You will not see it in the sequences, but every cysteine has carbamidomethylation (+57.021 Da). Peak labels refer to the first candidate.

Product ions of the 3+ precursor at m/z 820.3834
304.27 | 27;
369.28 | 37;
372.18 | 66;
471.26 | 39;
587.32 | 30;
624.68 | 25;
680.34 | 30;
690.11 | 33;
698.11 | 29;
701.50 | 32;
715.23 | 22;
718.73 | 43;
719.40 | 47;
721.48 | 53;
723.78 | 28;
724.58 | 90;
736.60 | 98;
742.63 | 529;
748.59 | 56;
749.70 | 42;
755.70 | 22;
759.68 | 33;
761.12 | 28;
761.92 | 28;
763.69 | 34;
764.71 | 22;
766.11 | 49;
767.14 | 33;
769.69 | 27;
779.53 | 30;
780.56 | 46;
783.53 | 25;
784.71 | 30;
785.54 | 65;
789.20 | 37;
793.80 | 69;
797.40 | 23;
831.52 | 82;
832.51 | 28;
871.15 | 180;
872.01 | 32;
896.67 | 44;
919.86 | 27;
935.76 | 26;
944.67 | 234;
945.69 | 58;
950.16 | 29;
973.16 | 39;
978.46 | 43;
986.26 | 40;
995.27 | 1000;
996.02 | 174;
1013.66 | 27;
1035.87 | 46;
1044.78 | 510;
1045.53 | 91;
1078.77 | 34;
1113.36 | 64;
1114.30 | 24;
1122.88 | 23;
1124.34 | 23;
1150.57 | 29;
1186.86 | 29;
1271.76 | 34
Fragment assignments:
| m/z | ion |
|---|---|
| 304.27 | y2 |
| 587.32 | y5 |
| 831.52 | y7 |
| 680.34 | y12^2 |
| 797.40 | y14^2 |
| 871.15 | y15^2 |
| 944.67 | y16^2 |
| 995.27 | y17^2 |
| 1044.78 | y18^2 |
| 742.63 | y19^3 |
| 372.18 | b3 |
| 471.26 | b4 |
| 719.40 | b6 |
| 1013.66 | b8 |
| 1078.77 | b19^2 |
| 736.60 | y19-18^3 |
| 832.51 | y7 isotope |
Proposed peptides:
* YAHVTFFFSGGREEPFPGEER | 99%
Modifications: none
Formula: C114H155N29O33
Calculated monoisotopic mass: 2458.1342 Da
Bonds covered: 11 of 20
Neutral mass: 2458.128 Da

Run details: Digest: trypsin. Fragment m/z values are accurate only to about 0.5.